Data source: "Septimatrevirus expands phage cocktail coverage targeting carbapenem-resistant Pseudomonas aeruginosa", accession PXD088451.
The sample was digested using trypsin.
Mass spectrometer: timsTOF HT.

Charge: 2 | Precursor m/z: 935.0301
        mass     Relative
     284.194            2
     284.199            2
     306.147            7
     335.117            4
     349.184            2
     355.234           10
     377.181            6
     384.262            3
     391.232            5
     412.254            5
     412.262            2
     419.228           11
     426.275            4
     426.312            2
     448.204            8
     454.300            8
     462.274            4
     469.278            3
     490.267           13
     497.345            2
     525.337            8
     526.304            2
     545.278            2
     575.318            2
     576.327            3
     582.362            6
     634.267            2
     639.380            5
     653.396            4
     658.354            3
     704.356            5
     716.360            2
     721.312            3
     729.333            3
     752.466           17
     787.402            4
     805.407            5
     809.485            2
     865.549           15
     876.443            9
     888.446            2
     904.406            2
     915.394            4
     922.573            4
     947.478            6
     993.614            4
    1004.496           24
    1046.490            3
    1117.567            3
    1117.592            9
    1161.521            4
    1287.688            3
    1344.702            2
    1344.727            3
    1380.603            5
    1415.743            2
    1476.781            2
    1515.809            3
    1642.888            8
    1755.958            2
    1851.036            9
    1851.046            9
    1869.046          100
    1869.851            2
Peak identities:
  575.318 y5
  704.356 y6 +E
  805.407 y7 +T
  876.443 y8 +A
  947.478 y9 +A
  1004.496 y10 +G
  1117.592 y11 +L
  1287.688 y13 +GL
  1344.702 y14 +G
  1415.743 y15 +A
  1642.888 y18 +GAV
  1755.958 y19 +I
  284.199 b3 +IIG
  355.234 b4 +A
  454.300 b5 +V
  525.337 b6 +A
  582.362 b7 +G
  639.380 b8 +G
  752.466 b9 +L
  865.549 b10 +L
  922.573 b11 +G
  993.614 b12 +A
  787.402 y7-H2O
  497.345 a6
  1869.046 p
First choice: IIGAVAGGLLGAATEEGLTR 0.99
PTMs: none | Theoretical neutral mass: 1868.0367 Da | Mass error: +4.8 ppm | Matched intensity: 63% | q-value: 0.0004 | Measured neutral mass: 1868.046 Da | Cleavage: one end was not made by the enzyme